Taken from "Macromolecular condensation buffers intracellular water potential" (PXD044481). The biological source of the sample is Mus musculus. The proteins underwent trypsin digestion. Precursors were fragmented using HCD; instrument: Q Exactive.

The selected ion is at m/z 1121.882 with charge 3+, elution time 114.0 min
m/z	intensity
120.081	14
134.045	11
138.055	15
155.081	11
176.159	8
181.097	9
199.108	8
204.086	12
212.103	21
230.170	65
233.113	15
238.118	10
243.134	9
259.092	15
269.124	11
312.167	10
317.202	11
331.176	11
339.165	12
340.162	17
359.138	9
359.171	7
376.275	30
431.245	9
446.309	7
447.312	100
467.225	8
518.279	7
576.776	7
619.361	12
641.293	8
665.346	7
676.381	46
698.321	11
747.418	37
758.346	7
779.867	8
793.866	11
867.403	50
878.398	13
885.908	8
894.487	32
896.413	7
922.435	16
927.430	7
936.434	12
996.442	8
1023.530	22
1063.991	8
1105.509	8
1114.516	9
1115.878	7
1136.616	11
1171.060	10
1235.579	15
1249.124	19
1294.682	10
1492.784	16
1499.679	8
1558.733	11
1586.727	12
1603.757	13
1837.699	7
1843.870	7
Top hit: (tmt)-SNSFSDEREFSAPSTPTGTLEFAGGDAK(tmt) 0.99
Modifications: a TMT 6/10/11-plex tag on the N-terminus and a TMT 6/10/11-plex tag on K28 | Formula: C140[13C]8H225N35[15N]2O52 | Protein's organism: Mus musculus | Observed mass: 3362.624 Da | Stretches of unproven order: S5-D6, F10-S11, P13-S14, P16-T17, G25-D26
Peak annotations:
120.081	14	immonium F
134.045	11	unknown
138.055	15	unknown
155.081	11	unknown
176.159	8	unknown
181.097	9	internal-TP-H2O
199.108	8	internal-TP
204.086	12	unknown
212.103	21	unknown
230.170	65	whole tag
233.113	15	unknown
238.118	10	unknown
243.134	9	internal-LE
259.092	15	unknown
269.124	11	unknown
312.167	10	unknown
317.202	11	b1+
331.176	11	unknown
339.165	12	unknown
340.162	17	unknown
359.138	9	unknown
359.171	7	unknown
376.275	30	y1+
431.245	9	b2+
446.309	7	unknown
447.312	100	y2+
467.225	8	unknown
518.279	7	b3+
576.776	7	b8++
619.361	12	y4+
641.293	8	b9++
665.346	7	b4+
676.381	46	y5+
698.321	11	unknown
747.418	37	y6+
758.346	7	b11++
779.867	8	unknown
793.866	11	b12++
867.403	50	b6+
878.398	13	unknown
885.908	8	b14++
894.487	32	y7+
896.413	7	unknown
922.435	16	unknown
927.430	7	b15-H2O++
936.434	12	b15++
996.442	8	b7+
1023.530	22	y8+
1063.991	8	b18++
1105.509	8	b19-H2O++
1114.516	9	b19++
1115.878	7	p-H2O+++
1136.616	11	y9+
1171.060	10	b20++
1235.579	15	b21++
1249.124	19	y22++
1294.682	10	y11+
1492.784	16	y13+
1499.679	8	unknown
1558.733	11	a12+
1586.727	12	b12+
1603.757	13	unknown
1837.699	7	unknown
1843.870	7	unknown